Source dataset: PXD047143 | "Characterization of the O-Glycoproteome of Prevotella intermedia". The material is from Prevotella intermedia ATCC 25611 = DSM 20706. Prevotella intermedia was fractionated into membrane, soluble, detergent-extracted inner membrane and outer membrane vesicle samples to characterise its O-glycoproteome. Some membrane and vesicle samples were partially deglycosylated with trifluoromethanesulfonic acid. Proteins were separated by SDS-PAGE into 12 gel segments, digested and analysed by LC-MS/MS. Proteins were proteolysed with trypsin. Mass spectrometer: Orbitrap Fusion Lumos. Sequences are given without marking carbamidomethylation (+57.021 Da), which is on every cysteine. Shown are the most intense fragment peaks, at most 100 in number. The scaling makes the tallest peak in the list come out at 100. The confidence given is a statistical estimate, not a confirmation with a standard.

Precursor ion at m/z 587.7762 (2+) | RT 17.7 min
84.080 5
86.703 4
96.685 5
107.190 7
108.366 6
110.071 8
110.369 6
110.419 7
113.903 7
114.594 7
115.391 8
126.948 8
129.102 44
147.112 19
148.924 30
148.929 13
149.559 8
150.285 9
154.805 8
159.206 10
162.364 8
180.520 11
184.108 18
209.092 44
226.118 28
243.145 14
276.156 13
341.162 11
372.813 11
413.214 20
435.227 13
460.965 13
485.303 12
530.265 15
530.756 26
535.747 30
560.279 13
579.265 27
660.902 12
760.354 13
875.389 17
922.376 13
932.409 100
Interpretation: NKGN[Deamidated]EAFHEK, confident
PTMs: deamidation on N4 | Calculated mass: 1173.5415 Da | Matched intensity: 50% | Backbone bonds with an ion: 8 of 9 | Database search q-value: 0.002
Matched peaks: 932.409 [y8], 129.102 [y1-H2O], 226.118 [b2-NH3], 579.265 [precursor-NH3^2], 530.756 [y9^2], 413.214 [y3], 147.112 [y1], 875.389 [y7], 243.145 [b2], 560.279 [y4], 276.156 [y2], 760.354 [y6], 110.071 [immonium H], 84.080 [immonium K-NH3]